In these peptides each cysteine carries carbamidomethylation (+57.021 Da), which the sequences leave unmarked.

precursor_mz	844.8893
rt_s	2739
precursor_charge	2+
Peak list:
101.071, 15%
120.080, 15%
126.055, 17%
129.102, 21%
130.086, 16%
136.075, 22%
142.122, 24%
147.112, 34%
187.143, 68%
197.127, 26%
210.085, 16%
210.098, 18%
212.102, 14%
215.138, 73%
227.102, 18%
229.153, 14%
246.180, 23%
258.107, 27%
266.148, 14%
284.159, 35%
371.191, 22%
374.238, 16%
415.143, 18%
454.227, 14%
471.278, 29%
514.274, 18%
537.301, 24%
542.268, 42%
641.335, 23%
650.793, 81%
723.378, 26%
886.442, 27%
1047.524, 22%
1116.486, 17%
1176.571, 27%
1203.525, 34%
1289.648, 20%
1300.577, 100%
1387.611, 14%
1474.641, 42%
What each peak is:
* 101.071 = immonium Q
* 129.102 = y1-H2O
* 130.086 = y1-NH3
* 136.075 = immonium Y
* 147.112 = y1
* 187.143 = a2
* 197.127 = b2-H2O
* 215.138 = b2
* 229.153 = y2-NH3
* 246.180 = y2
* 284.159 = b3-H2O
* 371.191 = b4-H2O
* 374.238 = y3
* 415.143 = int(PSDD)
* 537.301 = y4
* 650.793 = y10^2+
* 723.378 = y5
* 886.442 = y6
* 1116.486 = y8
* 1203.525 = y9
* 1300.577 = y10
* 1387.611 = y11
* 1474.641 = y12
Possible sequences:
1. ITSSPSDDYWYQVK [99%]
Chemical formula: C77H109N17O26
Monoisotopic mass: 1687.7730 Da
Intensity explained: 68%
Bond coverage: 11 of 13
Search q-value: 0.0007
Protein match: Nck-associated protein 1 homolog isoform X2 (LOC116294716, A0A6P8I037)
Observed mass: 1687.764 Da
Order taken from the database: I1-T2

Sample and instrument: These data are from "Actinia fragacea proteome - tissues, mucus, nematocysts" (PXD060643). This one is from Actinia fragacea. The sample: extract: SDT buffer protein extract, trypsin digest. Digestion: trypsin. Instrument: Q Exactive HF (fragmentation by HCD).